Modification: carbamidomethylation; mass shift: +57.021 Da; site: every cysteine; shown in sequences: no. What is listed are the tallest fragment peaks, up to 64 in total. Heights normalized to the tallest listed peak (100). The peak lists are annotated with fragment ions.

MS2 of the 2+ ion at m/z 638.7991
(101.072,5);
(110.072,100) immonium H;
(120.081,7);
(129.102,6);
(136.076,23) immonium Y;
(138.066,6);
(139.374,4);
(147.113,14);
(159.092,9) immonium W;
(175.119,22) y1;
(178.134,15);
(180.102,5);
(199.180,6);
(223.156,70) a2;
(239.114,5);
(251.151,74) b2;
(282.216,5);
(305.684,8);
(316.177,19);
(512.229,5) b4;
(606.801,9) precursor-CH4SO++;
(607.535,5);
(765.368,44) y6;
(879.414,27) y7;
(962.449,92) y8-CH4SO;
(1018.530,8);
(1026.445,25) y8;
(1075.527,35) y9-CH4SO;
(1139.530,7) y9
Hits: {"HLM(ox)NPYGSWR": "99%"}
Calculated mass: 1275.5819 Da | Precursor mass error: +1.4 ppm | Matched intensity: 82% | Bonds covered: 5 of 9 | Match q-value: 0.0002 | Protein: Large ribosomal subunit protein mL45 (Mrpl45, Q9D0Q7) | Position in protein: 251-260

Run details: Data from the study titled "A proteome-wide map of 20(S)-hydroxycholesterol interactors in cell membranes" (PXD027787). organism=Mus musculus. Sample conditions: strain: NIH3T3; material: cell lysate; extract: biotinylated 20(S)-hydroxycholesterol probe pulldown. Peptides were generated by digestion with trypsin. The peptide ions were fragmented by HCD.